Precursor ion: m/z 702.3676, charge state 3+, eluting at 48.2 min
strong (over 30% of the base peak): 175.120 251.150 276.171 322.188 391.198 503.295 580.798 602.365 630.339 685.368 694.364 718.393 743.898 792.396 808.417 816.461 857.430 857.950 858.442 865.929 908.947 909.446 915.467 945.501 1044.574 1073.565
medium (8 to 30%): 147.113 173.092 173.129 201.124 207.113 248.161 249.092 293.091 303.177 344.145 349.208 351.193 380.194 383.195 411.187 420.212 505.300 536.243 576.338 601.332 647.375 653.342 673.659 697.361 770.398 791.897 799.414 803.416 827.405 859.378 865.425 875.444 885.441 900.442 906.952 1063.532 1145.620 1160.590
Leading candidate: FKDVEVGEKQEDVVSLAGR
Confidence: 99%
Modifications: none; Elemental formula: C91H149N25O32; From protein: Lysine--tRNA ligase (Esi_0392_0007, D8LM77); Position in protein: 100-118; Organism: Ectocarpus siliculosus; Neutral mass: 2104.081 Da; Residues the ladder does not order: G7-E8, D12-V13, S15-L16, A17-G18
What each peak is:
| m/z | ion |
|---|---|
| 173.129 | int(SL-CO) |
| 175.120 | y1+ |
| 201.124 | int(SL) |
| 276.171 | b2+ |
| 303.177 | y3+ |
| 344.145 | int(DVE) |
| 391.198 | b3+ |
| 503.295 | y5+ |
| 580.798 | b10++ |
| 601.332 | y11++ |
| 602.365 | y6+ |
| 653.342 | y18+++ |
| 685.368 | y13-H2O++ |
| 694.364 | y13++ |
| 743.898 | y14++ |
| 799.414 | y15-H2O++ |
| 808.417 | y15++ |
| 816.461 | y8+ |
| 857.950 | y16++ |
| 906.952 | y17-NH3++ |
| 915.467 | y17++ |
| 945.501 | y9+ |
| 1073.565 | y10+ |
| 1160.590 | b10+ |

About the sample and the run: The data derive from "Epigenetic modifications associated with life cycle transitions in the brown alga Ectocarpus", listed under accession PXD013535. The specimen is from Ectocarpus siliculosus. Sample details: strain: Ec32; material: histones from isolated nuclei; extract: acid-extracted histones, SDS-PAGE gel band, protease digest. Proteolytic enzyme: trypsin. Which instrument and fragmentation? Q Exactive HF-X and HCD.